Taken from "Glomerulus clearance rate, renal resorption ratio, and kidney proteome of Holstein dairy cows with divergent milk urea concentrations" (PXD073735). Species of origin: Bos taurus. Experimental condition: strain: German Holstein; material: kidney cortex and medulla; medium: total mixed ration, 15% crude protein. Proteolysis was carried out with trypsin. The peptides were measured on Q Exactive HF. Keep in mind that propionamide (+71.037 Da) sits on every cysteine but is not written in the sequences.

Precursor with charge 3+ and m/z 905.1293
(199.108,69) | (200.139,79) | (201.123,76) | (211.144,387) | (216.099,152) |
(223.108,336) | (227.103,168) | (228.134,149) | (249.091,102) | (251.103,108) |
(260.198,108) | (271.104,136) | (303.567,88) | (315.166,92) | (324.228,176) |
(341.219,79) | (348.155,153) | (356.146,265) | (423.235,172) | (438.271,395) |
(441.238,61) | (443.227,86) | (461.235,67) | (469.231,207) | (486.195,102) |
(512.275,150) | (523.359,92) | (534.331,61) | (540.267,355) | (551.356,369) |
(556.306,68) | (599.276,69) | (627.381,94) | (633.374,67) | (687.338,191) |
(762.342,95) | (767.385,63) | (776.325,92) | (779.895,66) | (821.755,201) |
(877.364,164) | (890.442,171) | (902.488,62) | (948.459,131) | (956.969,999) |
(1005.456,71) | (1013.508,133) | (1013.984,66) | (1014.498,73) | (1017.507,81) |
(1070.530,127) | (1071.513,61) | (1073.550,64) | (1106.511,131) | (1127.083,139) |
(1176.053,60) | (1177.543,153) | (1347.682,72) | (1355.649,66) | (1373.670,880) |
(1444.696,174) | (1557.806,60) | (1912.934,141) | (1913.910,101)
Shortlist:
1. SYPILNIPEELAPVATDKYLGGTHD (99%)
Formula: C123H189N29O40; Monoisotopic mass: 2712.3647 Da; Precursor error: +0.5 ppm; Protein: Carboxylic ester hydrolase (BREH1, F6RL89); Taxon: Bos taurus; Measured neutral mass: 2712.366 Da; Termini: one end was not made by the enzyme; Order taken from the database: S1-Y2, P8-E10, P13-V14, G21-T23, H24-D25
Ion assignments: 271.104 [y2]; 486.195 [y5]; 599.276 [y6]; 762.342 [y7]; 890.442 [y8]; 1005.456 [y9]; 1106.511 [y10]; 1177.543 [y11]; 1373.670 [y13]; 687.338 [y13++]; 1444.696 [y14]; 1557.806 [y15]; 1912.934 [y18]; 956.969 [y18++]; 1013.508 [y19++]; 1070.530 [y20++]; 1127.083 [y21++]; 251.103 [b2]; 348.155 [b3]; 461.235 [b4]; 1355.649 [y13-H2O]; 948.459 [y18-NH3++]; 443.227 [b4-H2O]; 556.306 [b5-H2O]; 223.108 [a2]; 199.108 [int. PE-CO]; 200.139 [int. LN-CO]; 211.144 [int. PI]; 216.099 [int. GGT]; 227.103 [int. PE]; 228.134 [int. LN]; 324.228 [int. PIL]; 341.219 [int. ILN]; 356.146 [int. PEE]; 438.271 [int. PILN]; 469.231 [int. IPEE]; 540.267 [int. PEELA]; 551.356 [int. PILNI]